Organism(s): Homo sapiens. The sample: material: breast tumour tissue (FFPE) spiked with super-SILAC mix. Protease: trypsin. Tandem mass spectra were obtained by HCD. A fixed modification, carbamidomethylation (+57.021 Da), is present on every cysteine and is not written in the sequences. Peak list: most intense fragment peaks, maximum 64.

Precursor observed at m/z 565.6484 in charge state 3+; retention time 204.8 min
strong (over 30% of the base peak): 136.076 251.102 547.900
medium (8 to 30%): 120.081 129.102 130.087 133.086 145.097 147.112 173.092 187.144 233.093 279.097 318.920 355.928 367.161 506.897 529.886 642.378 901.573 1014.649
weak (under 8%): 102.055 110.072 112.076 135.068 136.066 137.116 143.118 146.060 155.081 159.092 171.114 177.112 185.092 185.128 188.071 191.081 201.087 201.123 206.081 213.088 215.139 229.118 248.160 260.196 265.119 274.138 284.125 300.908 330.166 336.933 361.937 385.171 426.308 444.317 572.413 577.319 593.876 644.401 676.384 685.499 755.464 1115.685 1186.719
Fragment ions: 147.112 = y1; 260.196 = y2; 187.144 = y3 2+; 444.317 = y4; 572.413 = y5; 685.499 = y6; 901.573 = y8; 1014.649 = y9; 1115.685 = y10; 1186.719 = y11; 593.876 = y11 2+; 644.401 = y12 2+; 279.097 = b2; 129.102 = y1-H2O; 130.087 = y1-NH3; 426.308 = y4-H2O; 251.102 = a2; 145.097 = internal-TA-CO; 155.081 = internal-TA-H2O; 173.092 = internal-TA; 185.128 = internal-AL; 201.123 = internal-LS; 215.139 = internal-TL; 274.138 = internal-TAT; 330.166 = internal-LSE; 102.055 = imm E; 136.076 = imm Y
Peptide: DYETATLSEIKALLK
Confidence: 99%
Molecular formula: C76H127N17O26; Intensity explained: 55%; Backbone bonds with an ion: 12 of 14; Residues whose order the peaks leave open: D1-Y2, S8-E9